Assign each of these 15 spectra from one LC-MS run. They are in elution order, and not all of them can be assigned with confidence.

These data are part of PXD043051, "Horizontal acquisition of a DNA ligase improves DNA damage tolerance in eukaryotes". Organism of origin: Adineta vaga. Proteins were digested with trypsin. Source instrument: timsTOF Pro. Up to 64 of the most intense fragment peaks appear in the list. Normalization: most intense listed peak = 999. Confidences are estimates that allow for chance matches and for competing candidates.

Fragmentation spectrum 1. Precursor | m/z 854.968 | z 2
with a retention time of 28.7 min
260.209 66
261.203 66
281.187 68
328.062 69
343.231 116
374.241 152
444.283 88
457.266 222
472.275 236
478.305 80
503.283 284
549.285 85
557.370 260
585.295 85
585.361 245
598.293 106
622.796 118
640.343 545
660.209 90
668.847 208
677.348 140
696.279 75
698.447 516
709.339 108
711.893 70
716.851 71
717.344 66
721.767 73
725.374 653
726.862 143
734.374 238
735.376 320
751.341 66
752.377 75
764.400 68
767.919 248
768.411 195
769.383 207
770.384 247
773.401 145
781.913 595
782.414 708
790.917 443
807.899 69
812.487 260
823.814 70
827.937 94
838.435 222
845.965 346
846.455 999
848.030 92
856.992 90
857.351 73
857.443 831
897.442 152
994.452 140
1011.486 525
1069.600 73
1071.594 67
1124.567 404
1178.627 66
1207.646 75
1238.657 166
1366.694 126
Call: no confident match

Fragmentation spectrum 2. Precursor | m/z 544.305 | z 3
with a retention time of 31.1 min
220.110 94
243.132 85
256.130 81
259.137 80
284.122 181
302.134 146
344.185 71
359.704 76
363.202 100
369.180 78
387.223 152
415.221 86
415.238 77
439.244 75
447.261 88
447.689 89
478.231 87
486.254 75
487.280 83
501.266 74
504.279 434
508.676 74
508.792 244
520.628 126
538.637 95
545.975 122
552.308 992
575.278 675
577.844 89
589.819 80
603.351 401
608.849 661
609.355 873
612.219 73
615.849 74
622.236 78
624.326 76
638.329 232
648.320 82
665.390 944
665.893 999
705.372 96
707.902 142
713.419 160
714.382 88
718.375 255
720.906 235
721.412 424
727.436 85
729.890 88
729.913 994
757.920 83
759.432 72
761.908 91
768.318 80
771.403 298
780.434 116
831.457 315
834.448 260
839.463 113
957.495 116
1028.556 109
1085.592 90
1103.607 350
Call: ATEIISK(cam)LDVGGDKK, probability 90%
Chemical formula: C70H123N19O25 | Backbone bonds with an ion: 11 of 14 | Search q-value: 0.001 | Order not shown by the fragments: G12-K15
Assigned peaks: b3-H2O = 284.12, b3 = 302.13, int TEI = 344.19, a4 = 387.22, b4 = 415.22, y4 = 447.26, int SK(cam)LD = 501.27, y5 = 504.28, y9²⁺ = 508.79, y14³⁺ = 520.63, parent-NH3³⁺ = 538.64, y10²⁺ = 552.31, y6 = 603.35, y11²⁺ = 608.85, y11²⁺ isotope = 609.36, y12²⁺ = 665.39, y12²⁺ isotope = 665.89, y7 = 718.38, y13-H2O²⁺ = 720.91, y13²⁺ = 729.91, y14²⁺ = 780.43, y8 = 831.46, b9 = 1028.56, y10-H2O = 1085.59, y10 = 1103.61

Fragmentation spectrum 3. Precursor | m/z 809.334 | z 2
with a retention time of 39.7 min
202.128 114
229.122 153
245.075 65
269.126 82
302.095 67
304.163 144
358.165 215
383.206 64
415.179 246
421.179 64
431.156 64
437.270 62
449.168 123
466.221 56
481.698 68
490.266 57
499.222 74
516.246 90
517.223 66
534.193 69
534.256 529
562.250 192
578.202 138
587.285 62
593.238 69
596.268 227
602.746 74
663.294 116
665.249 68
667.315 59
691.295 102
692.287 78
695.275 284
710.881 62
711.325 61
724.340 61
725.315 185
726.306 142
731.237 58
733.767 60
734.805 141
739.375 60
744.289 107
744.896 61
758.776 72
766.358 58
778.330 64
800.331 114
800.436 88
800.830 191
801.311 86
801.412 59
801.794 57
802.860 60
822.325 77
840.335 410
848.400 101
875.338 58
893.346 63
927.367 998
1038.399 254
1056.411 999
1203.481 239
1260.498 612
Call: none found

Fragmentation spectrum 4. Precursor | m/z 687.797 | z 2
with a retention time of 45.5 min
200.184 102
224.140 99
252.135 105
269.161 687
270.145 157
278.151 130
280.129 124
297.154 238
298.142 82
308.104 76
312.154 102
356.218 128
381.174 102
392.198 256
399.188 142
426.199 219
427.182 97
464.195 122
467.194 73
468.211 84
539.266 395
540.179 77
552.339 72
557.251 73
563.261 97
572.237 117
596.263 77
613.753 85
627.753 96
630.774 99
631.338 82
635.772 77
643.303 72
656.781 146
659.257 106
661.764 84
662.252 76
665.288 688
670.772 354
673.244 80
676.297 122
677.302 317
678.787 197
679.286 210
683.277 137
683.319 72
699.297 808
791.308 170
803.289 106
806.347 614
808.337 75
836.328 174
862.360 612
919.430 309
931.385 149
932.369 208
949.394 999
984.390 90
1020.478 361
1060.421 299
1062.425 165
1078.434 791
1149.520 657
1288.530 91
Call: NS(-h2o)LESYC(cam)FNMK, probability 90%
Chemical formula: C59H87N15O19S2 | Backbone bonds with an ion: 9 of 10 | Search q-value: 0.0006 | Order not shown by the fragments: M10-K11
Assigned peaks: a3 = 269.16, y2 = 278.15, b3-NH3 = 280.13, b3 = 297.15, int C(cam)F = 308.10, int S(-h2o)LE = 312.15, y3 = 392.20, int S(-h2o)LES = 399.19, b4 = 426.20, y4 = 539.27, int ESYC(cam) = 540.18, y9²⁺ = 596.26, y10²⁺ = 630.77, b6 = 676.30, parent-H2O²⁺ = 678.79, parent-NH3²⁺ = 679.29, y5 = 699.30, b7 = 836.33, y6 = 862.36, y7-H2O = 931.39, y7-NH3 = 932.37, y7 = 949.39, y8-H2O = 1060.42, y8 = 1078.43

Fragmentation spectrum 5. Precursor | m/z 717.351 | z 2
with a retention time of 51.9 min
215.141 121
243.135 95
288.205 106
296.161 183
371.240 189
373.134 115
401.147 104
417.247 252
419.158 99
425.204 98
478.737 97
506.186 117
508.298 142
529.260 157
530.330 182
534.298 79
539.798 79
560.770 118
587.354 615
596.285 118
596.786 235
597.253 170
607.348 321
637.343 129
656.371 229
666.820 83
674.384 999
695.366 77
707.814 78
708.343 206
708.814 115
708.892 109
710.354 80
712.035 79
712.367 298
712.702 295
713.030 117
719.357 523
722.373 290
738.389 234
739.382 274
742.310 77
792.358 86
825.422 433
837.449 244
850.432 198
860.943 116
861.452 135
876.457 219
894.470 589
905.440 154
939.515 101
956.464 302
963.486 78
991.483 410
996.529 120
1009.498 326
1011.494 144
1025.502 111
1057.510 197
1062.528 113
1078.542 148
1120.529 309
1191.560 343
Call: ELAED(-h2o)GYSGLEIR, probability 75% or ELAE(-h2o)DGYSGLEIR, probability 15%
Assigned peaks under the best match: a2 = 215.14, b2 = 243.14, y2 = 288.21, b3-H2O = 296.16, y3 = 417.25, b4-H2O = 425.20, y4 = 530.33, y10²⁺ = 560.77, y5 = 587.35, y11²⁺ = 596.29, b6 = 597.25, y6-H2O = 656.37, y6 = 674.38, parent-H2O²⁺ = 708.34, b7-H2O = 742.31, y7 = 837.45, y8-H2O = 876.46, y8 = 894.47, y9 = 991.48, y10 = 1120.53, y11 = 1191.56

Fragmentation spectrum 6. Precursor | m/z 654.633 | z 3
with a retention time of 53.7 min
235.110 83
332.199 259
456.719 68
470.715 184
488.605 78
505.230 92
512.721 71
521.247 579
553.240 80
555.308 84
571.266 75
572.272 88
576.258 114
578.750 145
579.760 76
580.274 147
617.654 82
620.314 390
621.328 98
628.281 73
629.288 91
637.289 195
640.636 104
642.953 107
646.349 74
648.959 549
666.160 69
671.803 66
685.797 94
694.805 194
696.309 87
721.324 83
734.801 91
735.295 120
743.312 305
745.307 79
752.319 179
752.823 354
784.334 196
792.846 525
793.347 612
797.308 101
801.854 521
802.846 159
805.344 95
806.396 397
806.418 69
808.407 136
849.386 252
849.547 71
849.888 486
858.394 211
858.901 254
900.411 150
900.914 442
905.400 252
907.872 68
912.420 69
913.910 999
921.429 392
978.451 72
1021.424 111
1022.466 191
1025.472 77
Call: unassigned

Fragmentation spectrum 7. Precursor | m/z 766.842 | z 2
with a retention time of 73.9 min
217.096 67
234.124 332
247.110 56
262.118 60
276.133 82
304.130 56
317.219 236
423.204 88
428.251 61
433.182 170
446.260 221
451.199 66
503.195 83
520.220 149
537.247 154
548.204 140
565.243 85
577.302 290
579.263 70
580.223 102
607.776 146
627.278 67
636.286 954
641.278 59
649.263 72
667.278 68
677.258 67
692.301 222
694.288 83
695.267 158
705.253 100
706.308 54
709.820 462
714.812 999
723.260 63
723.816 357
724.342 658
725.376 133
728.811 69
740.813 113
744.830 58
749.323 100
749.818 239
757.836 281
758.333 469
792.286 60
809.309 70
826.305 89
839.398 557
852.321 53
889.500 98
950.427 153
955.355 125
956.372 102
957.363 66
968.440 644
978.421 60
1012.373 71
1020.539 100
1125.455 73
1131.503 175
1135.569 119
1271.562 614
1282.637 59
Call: NFGT(-h2o)YEDFMEGLK, probability 90%
Chemical formula: C70H97N15O22S | Backbone bonds with an ion: 10 of 12 | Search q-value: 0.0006 | Order not shown by the fragments: G11-K13
Assigned peaks: a2 = 234.12, int T(-h2o)Y = 247.11, b2 = 262.12, int GT(-h2o)Y = 304.13, y3 = 317.22, y4-H2O = 428.25, y4 = 446.26, int FGT(-h2o)Y = 451.20, a5 = 537.25, b5 = 565.24, y5 = 577.30, y10²⁺ = 607.78, y11-H2O²⁺ = 627.28, y11²⁺ = 636.29, b6-NH3 = 677.26, b6 = 694.29, y12²⁺ = 709.82, parent-H2O²⁺ = 757.84, parent-NH3²⁺ = 758.33, b7-NH3 = 792.29, b7 = 809.31, y7 = 839.40, y8-H2O = 950.43, b8 = 956.37, y8 = 968.44, y9 = 1131.50, y11 = 1271.56

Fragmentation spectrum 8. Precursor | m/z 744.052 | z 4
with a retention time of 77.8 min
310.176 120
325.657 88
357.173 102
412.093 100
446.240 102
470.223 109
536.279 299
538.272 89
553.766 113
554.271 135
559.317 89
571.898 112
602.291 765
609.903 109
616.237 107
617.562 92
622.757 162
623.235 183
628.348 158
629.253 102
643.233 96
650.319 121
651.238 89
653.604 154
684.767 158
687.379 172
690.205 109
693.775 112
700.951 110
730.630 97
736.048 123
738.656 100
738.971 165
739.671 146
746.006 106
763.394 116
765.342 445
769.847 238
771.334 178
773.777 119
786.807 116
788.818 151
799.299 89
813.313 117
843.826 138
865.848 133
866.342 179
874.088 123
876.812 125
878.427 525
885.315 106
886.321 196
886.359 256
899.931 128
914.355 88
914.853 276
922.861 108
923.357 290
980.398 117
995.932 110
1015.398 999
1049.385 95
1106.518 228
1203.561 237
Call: KPEDWDDEIDGTW(ox)EPPMIDNPEYK with a calcium ion in place of two protons (+37.947 Da); the site is not settled, probability 90%
Assigned peaks: y2 = 310.18, y5²⁺ = 325.66, b4 = 470.22, y4 = 536.28, y9²⁺ = 553.77, y9²⁺ isotope = 554.27, y10²⁺ = 602.29, int PEDWD = 643.23, y5 = 650.32, y6 = 765.34, b6 = 771.33, y12²⁺ = 786.81, y14²⁺ = 865.85, y14²⁺ isotope = 866.34, b14-H2O²⁺ = 876.81, y7 = 878.43, b7 = 886.36, y15-H2O²⁺ = 914.36, y15-NH3²⁺ = 914.85, y15²⁺ = 923.36, b8 = 1015.40, y9 = 1106.52, y10 = 1203.56

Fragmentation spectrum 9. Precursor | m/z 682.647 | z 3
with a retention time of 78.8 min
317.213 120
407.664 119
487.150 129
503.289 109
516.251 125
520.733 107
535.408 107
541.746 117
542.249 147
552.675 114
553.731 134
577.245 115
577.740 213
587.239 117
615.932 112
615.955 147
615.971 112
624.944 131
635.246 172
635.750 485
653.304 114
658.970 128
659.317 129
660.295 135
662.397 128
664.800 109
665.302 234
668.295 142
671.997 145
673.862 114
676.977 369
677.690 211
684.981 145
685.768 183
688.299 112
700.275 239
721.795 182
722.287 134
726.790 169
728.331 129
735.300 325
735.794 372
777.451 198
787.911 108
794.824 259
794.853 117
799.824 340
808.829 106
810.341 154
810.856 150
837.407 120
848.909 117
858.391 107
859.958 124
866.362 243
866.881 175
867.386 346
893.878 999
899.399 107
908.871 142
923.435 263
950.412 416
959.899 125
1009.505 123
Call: AELLYEGPQDDEAFLGIK and a calcium ion in place of two protons (+37.947 Da), position not fixed by the fragments, probability 40%
Assigned peaks: y3 = 317.21, y16³⁺ = 615.96, y17³⁺ = 658.97, parent-NH3³⁺ = 676.98, y7 = 777.45, y14²⁺ = 810.34, y15-NH3²⁺ = 858.39, y15²⁺ = 866.88, y15²⁺ isotope = 867.39, y16²⁺ = 923.44

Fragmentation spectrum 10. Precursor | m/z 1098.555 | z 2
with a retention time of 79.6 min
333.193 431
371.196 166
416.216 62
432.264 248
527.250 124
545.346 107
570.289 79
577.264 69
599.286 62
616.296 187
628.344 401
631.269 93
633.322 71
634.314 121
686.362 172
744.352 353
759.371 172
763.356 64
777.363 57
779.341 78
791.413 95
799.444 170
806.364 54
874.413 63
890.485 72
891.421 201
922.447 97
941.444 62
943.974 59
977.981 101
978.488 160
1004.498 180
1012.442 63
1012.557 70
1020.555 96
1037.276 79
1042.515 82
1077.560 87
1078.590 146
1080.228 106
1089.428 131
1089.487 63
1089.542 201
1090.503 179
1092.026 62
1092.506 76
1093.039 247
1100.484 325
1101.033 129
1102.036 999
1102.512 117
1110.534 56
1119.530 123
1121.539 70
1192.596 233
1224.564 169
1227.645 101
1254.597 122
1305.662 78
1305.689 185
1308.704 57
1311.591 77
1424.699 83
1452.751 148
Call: not identified

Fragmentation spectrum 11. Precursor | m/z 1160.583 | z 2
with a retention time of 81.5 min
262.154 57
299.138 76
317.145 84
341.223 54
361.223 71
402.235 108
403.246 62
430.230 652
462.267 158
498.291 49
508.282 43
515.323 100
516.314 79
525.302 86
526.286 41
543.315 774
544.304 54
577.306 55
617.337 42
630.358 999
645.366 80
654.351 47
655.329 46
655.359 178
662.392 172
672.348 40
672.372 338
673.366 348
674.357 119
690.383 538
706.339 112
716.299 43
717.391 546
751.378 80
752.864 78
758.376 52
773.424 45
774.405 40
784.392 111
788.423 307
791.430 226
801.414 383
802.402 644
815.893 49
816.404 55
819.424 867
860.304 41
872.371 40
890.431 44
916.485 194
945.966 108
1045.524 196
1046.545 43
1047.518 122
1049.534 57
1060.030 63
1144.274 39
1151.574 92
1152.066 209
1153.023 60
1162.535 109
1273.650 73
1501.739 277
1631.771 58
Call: unidentified

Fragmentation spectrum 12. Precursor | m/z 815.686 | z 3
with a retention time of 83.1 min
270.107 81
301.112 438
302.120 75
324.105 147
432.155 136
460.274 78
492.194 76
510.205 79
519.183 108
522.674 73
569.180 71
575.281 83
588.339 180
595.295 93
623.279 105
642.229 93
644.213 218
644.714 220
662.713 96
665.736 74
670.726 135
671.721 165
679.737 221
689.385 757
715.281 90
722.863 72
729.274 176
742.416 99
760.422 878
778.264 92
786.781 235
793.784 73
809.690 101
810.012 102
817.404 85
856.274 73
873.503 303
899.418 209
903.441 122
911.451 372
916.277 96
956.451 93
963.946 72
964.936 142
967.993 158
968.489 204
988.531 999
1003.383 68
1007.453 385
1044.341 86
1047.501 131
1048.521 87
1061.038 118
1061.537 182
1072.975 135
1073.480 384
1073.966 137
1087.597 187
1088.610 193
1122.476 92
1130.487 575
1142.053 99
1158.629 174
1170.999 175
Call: NADMSEDMQQDAVDIATQALEK with a sodium ion in place of a proton (+21.982 Da); the site is not settled, probability 90%
Assigned peaks: b3 = 301.11, b4 = 432.16, y4 = 460.27, b5 = 519.18, y5 = 588.34, y6 = 689.39, y7-H2O = 742.42, y7 = 760.42, parent-H2O³⁺ = 809.69, parent-NH3³⁺ = 810.01, y8 = 873.50, y16²⁺ = 899.42, b8 = 916.28, y17²⁺ = 963.95, y9 = 988.53, y18²⁺ = 1007.45, b9 = 1044.34, y19²⁺ = 1072.98, y10 = 1087.60, y20²⁺ = 1130.49, y11 = 1158.63

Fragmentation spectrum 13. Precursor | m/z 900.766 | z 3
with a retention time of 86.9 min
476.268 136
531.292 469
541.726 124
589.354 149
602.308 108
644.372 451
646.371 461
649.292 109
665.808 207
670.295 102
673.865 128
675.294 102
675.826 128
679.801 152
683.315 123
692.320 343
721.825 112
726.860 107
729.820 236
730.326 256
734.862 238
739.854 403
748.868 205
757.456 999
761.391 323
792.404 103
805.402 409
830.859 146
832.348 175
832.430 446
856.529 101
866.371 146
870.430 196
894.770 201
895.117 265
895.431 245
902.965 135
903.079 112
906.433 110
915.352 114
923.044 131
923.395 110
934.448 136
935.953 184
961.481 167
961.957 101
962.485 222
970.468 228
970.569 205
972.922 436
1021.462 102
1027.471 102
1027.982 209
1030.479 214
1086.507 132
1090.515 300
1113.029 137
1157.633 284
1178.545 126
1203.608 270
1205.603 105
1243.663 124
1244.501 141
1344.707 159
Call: IENHQGIQNFDSILEEADGIMVAR with an M+1 precursor, probability 75% or IENHQGIQN(deam)FDSILEEADGIMVAR, probability 5%
Assigned peaks under the best match: y4 = 476.27, y5 = 589.35, y11²⁺ = 602.31, y6 = 646.37, b12-H2O²⁺ = 683.32, b12²⁺ = 692.32, b13-H2O²⁺ = 739.85, b13²⁺ = 748.87, y7 = 761.39, b7 = 792.40, b14²⁺ = 805.40, y8 = 832.43, parent-NH3³⁺ = 894.77, b16²⁺ = 934.45, y9 = 961.48, y9 isotope = 962.49, b18²⁺ = 1027.47, b18²⁺ isotope = 1027.98, y10 = 1090.52, y11 = 1203.61

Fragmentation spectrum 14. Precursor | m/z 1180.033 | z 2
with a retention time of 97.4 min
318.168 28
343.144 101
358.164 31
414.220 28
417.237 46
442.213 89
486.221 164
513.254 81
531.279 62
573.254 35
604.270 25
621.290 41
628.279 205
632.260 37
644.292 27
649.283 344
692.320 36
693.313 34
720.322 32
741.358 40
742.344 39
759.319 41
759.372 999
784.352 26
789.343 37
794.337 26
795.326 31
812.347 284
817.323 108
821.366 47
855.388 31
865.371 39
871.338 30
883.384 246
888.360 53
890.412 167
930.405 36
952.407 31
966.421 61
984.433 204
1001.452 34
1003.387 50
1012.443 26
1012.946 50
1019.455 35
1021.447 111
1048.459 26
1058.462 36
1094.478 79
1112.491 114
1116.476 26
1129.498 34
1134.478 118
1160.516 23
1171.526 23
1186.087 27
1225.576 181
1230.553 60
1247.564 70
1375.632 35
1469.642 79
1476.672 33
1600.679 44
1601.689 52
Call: DIEQYYATQIDEMPMNVADL, probability 99%
Chemical formula: C102H155N23O37S2 | Backbone bonds with an ion: 14 of 19 | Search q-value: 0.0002 | Order not shown by the fragments: D1-E3, P14-M15, A18-L20
Assigned peaks: y3 = 318.17, int PMN = 343.14, b3 = 358.16, y4 = 417.24, int PMNV = 442.21, b4 = 486.22, y5 = 531.28, a5 = 621.29, int PMNVAD = 628.28, b5-NH3 = 632.26, b5 = 649.28, y7-H2O = 741.36, y7-NH3 = 742.34, y7 = 759.37, a6 = 784.35, b6-H2O = 794.34, b6-NH3 = 795.33, b6 = 812.35, a7 = 855.39, b7-H2O = 865.37, b7 = 883.38, y8 = 890.41, b8-H2O = 966.42, b8 = 984.43, y9-H2O = 1001.45, y9 = 1019.46, b9-H2O = 1094.48, b9 = 1112.49, y10-H2O = 1116.48, y10 = 1134.48, parent-NH3²⁺ = 1171.53, b10 = 1225.58, y11 = 1247.56, y12 = 1375.63, b12 = 1469.64, y13 = 1476.67, b13 = 1600.68, b13 isotope = 1601.69

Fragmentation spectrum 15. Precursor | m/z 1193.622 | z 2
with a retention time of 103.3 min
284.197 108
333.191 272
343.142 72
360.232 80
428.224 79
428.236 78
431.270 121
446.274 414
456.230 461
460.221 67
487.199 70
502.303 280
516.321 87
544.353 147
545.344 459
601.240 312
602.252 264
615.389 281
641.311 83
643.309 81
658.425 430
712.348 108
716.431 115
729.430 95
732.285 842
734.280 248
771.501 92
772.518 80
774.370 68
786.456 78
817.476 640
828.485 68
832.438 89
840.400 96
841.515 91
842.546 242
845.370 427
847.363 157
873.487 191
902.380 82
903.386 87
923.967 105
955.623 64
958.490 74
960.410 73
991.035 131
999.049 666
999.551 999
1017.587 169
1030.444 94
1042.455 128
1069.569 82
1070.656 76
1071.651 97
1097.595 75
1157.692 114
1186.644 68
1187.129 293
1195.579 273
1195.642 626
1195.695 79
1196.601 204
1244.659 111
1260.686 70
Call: C(pyrocam)FVPNMIGGASQADIAILVISAR, probability 70%
Assigned peaks: y3 = 333.19, int PNM = 343.14, y4 = 446.27, int PNMI = 456.23, b4 = 487.20, y5 = 545.34, b5 = 601.24, y6 = 658.43, b6 = 732.29, y7 = 771.50, y8 = 842.55, b7 = 845.37, b8 = 902.38, b8 isotope = 903.39, y9 = 955.62, y20²⁺ = 999.05, y20²⁺ isotope = 999.55, b10 = 1030.44, y10 = 1070.66, y10 isotope = 1071.65